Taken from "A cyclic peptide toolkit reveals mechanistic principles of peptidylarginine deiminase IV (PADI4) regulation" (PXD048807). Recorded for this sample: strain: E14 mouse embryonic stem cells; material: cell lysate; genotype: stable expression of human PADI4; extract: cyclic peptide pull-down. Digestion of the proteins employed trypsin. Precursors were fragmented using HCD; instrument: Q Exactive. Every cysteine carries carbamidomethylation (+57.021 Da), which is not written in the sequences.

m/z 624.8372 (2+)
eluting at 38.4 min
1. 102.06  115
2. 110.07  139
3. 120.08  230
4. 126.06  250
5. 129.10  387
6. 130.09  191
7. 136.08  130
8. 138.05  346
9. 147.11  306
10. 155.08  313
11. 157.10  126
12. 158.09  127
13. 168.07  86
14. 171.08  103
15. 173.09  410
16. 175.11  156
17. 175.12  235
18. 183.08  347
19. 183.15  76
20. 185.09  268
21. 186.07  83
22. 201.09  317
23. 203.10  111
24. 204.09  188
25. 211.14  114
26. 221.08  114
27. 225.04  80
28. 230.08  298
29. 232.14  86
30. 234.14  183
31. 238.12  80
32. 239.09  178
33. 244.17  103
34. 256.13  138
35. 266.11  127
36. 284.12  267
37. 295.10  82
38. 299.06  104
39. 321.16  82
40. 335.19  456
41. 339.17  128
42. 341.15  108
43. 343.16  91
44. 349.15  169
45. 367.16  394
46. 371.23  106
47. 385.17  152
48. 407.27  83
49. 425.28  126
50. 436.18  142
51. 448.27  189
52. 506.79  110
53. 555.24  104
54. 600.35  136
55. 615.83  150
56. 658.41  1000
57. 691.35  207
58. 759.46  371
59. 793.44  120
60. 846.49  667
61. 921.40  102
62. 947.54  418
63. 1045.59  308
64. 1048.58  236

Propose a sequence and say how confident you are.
{"EATTSTPLLTSK": "99%"}

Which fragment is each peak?
y6 at 658.41; y8 at 846.49; y3 at 335.19; y9 at 947.54; a2 at 173.09; y1-H2O at 129.10; y7 at 759.46; b2-H2O at 183.08; b2 at 201.09; y1 at 147.11; int(TT-H2O) at 185.09; b3-H2O at 284.12; y10 at 1048.58; y1-NH3 at 130.09; y4 at 448.27; y2 at 234.14; int(TT-CO) at 175.11; b4-H2O at 385.17; precursor-H2O^2 at 615.83; int(TPLL) at 425.28; a1 at 102.06; int(PL) at 211.14; int(TT) at 203.10; y7-H2O^2 at 371.23; int(PL-CO) at 183.15

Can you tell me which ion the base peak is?
Peak at m/z 658.41, assigned y6: the last 6 residues (PLLTSK), charge 1+.

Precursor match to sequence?
Theoretical m/z = 624.8377, thus error = -0.8 ppm.

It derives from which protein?
Nuclear valosin-containing protein-like (Nvl, Q9DBY8), residues 144 to 155.

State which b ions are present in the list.
b2.